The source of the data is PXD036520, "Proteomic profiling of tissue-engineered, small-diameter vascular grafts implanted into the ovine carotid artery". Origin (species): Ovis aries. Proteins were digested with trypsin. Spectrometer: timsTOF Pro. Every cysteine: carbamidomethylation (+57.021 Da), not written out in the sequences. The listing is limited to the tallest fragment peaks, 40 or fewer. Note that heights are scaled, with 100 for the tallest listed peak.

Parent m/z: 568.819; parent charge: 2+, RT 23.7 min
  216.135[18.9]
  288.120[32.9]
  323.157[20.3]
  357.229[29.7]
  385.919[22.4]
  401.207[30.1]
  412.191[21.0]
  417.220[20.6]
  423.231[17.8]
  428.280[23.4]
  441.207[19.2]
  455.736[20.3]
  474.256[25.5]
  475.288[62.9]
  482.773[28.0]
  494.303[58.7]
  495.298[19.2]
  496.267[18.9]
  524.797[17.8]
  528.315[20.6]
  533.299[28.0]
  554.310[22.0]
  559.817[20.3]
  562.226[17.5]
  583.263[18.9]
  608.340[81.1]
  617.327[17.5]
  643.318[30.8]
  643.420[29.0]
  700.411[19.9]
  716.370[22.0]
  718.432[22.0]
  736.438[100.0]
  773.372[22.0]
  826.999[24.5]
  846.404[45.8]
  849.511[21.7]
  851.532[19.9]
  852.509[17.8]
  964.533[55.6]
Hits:
1. ATDLKNLFSK (0.99)
Chemical formula: C51H85N13O16
Monoisotopic mass: 1135.6237 Da
Explained intensity: 46%
Bonds covered: 6 of 9
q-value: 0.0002
Residues whose order the peaks leave open: L7-K10
Fragment ions: 494.303 (y4), 608.340 (y5), 736.438 (y6), 849.511 (y7), 964.533 (y8), 482.773 (y8++), 533.299 (y9++), 288.120 (b3), 401.207 (b4), 216.135 (y2-H2O), 718.432 (y6-H2O), 474.256 (y8-NH3++), 524.797 (y9-NH3++), 559.817 (precursor-H2O++)